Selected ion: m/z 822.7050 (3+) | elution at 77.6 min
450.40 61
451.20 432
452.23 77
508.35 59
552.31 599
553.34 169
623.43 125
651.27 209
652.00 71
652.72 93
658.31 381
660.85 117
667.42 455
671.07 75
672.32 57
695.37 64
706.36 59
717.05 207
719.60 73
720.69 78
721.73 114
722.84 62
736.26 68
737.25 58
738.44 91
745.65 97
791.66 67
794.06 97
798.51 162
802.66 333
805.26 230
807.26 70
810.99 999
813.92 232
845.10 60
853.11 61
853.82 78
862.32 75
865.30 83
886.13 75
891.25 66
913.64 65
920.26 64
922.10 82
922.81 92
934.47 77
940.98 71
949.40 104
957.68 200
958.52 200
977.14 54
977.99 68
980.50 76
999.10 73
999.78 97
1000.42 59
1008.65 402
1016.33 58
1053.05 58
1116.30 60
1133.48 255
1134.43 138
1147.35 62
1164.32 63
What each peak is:
* 451.20 = y1+
* 552.31 = y2+
* 623.43 = y3+
* 738.44 = y4+
* 745.65 = y10++
* 802.66 = y11++
* 706.36 = b6+
* 862.32 = b8+
* 807.26 = b14++
* 865.30 = b15++
* 922.81 = b16++
* 957.68 = b17++
* 1008.65 = b18++
* 794.06 = y11-H2O++
* 798.51 = b14-H2O++
* 717.05 = y9++ or b13-H2O++
* 452.23 = y1+ M+1
* 553.34 = y2+ M+1
Peptide candidates:
  QYANDNGVDGEWTYDDATK[+304.2071] (99%)
PTMs: a TMTpro tag on K19
Elemental formula: C100[13C]7H153N25[15N]2O40
Theoretical neutral mass: 2465.0944 Da
Cleavages seen: 8 of 18
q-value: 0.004
Measured neutral mass: 2465.093 Da

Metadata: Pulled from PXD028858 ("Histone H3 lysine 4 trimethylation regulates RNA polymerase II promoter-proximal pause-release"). Origin (species): Mus musculus. Conditions of this sample: strain: E14 embryonic stem cells, DPY30-mAID; material: cells; extract: immunoprecipitate; mixed conditions: vehicle (DMSO) 0 h and auxin 8 h; anti-RNA polymerase II and IgG control pull-downs. Proteins were proteolysed with trypsin. Spectra were recorded on Orbitrap Fusion Lumos using CID fragmentation. Fragment masses are of low resolution, good to about 0.5 m/z.